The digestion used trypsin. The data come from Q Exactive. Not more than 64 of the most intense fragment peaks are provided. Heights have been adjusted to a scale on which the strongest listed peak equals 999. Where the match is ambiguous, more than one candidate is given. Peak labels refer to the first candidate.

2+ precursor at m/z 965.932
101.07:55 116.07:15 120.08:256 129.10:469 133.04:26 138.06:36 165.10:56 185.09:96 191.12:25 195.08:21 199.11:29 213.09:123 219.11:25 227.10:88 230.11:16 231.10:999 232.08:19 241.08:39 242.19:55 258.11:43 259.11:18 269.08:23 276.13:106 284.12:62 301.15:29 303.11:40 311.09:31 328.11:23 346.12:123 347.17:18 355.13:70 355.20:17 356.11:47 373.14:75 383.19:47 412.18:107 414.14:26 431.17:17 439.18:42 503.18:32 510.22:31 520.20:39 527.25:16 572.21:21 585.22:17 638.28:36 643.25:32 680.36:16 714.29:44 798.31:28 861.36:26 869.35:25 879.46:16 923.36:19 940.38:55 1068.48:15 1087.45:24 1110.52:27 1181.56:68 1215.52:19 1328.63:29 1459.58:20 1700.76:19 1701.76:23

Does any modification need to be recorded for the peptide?
Affirmative: carbamidomethylation on C9.

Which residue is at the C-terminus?
It is aspartate (D).

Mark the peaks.
101.07 immonium Q
120.08 immonium F
133.04 immonium C(cam)
191.12 internal AF-CO
199.11 internal PE-CO
213.09 y2-H2O
219.11 internal AF
227.10 internal PE
230.11 internal QE-CO
231.10 y2
232.08 internal C(cam)A
242.19 b2
258.11 internal QE
276.13 internal FQ
284.12 internal PDA
303.11 internal C(cam)AA
328.11 y3-H2O
346.12 y3
347.17 internal AFQ
355.13 internal QED-H2O
355.20 internal KPE
373.14 internal QED
412.18 internal PDAQ
431.17 internal AQC(cam)A
439.18 internal PEPD
510.22 internal PEPDA
520.20 internal FQED
572.21 internal PDAQC(cam)
585.22 y5-H2O
638.28 internal PEPDAQ
643.25 internal PDAQC(cam)A
680.36 b6
879.46 b8
1110.52 b10
1181.56 b11
1328.63 b12
1700.76 b15
1701.76 b15 M+1

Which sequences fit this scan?
LKPEPDAQC(cam)AAFQEDPD
Match confidence: firm

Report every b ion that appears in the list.
b2, b6, b8, b10, b11, b12 and b15.

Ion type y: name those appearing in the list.
y2 and y3.

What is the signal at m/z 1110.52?
m/z 1110.52 is labelled b10, which refers to the first 10 residues (LKPEPDAQCA), charge 1+.